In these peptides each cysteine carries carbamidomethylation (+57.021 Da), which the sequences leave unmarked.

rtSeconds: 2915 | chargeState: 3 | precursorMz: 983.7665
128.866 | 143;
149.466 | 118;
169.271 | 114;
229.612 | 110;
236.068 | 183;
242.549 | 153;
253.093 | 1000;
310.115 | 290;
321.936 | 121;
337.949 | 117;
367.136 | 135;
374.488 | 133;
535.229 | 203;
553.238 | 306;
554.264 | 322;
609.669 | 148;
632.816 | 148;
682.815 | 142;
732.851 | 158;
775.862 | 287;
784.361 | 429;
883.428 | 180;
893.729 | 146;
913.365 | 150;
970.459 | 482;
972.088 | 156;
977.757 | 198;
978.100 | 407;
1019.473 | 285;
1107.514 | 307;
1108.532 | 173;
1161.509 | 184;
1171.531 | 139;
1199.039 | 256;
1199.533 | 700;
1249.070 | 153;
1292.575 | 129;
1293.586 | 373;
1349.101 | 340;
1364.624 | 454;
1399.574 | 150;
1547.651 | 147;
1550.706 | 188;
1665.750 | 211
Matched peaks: b2 = 253.093 | b3 = 310.115 | b4 = 367.136 | b6-H2O = 535.229 | b6 = 553.238 | y11^2 = 554.264 | y14^2 = 682.815 | y16^2 = 775.862 | y8 = 784.361 | y9 = 883.428 | b10 = 913.365 | y10 = 970.459 | p-H2O^3 = 977.757 | p-NH3^3 = 978.100 | y11 = 1107.514 | y25-H2O^2 = 1161.509 | y26^2 = 1199.039 | y26^2 iso1 = 1199.533 | y13 = 1293.586 | y30^2 = 1349.101 | y14 = 1364.624 | b16 = 1399.574 | y16 = 1550.706 | y17 = 1665.750
Peptide candidates:
#1 DHGGSVGSESGGSAVDSVAGEHSVSGRSSAYG | 0.90
PTMs: none; Chemical formula: C117H181N39O51; Theoretical neutral mass: 2948.2769 Da; Mass error: +0.3 ppm; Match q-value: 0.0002; Order taken from the database: D1-H2, S5-V6, G7-S10, G11-V15, S17-V18, G20-E21, S25-G32

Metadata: Proteolysis: Asp-N. Acquisition details: instrument Orbitrap Exploris 480, fragmentation HCD.